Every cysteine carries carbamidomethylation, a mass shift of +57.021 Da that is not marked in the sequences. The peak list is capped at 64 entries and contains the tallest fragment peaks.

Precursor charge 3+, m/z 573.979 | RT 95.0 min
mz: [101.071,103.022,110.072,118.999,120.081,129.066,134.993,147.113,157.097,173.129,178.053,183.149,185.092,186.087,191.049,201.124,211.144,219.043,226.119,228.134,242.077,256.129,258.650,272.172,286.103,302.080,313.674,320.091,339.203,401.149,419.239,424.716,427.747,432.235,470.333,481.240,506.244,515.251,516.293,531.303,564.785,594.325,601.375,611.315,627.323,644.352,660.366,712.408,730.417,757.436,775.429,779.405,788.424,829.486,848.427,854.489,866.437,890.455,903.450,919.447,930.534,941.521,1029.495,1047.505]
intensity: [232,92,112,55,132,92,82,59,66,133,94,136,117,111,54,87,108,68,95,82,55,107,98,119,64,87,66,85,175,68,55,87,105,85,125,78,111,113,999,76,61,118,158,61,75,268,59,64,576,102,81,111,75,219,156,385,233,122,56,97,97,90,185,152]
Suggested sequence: SPAPGALGQSPLQPFPR
Est. probability: 99%
Mods: none | Calculated monoisotopic mass: 1718.9104 Da | Bond coverage: 11 of 16 | Precursor neutral mass: 1718.915 Da | Stretches of unproven order: S1-P2, P4-A6, G8-Q9, P16-R17
Peak annotations:
ion	m/z
y2	272.172
y3	419.239
y4	516.293
y4++	258.650
y5	644.352
y6	757.436
y7	854.489
y7++	427.747
y8	941.521
b2	185.092
b3	256.129
b6	481.240
b7	594.325
b9	779.405
b10	866.437
y5-NH3	627.323
b10-H2O	848.427
a2	157.097
a3	228.134
internal GA	129.066
internal PL-CO	183.149
internal GQ	186.087
internal PL	211.144
internal QP	226.119
internal PLQ	339.203
Q immonium	101.071
F immonium	120.081

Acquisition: Sample source (organism): Homo sapiens. The sample: strain: U2OS; material: cells; extract: SUMO-modified peptides enriched; method: Q Exactive HF, unfractionated; fraction: unfractionated. Digested with trypsin. Precursors were fragmented using HCD.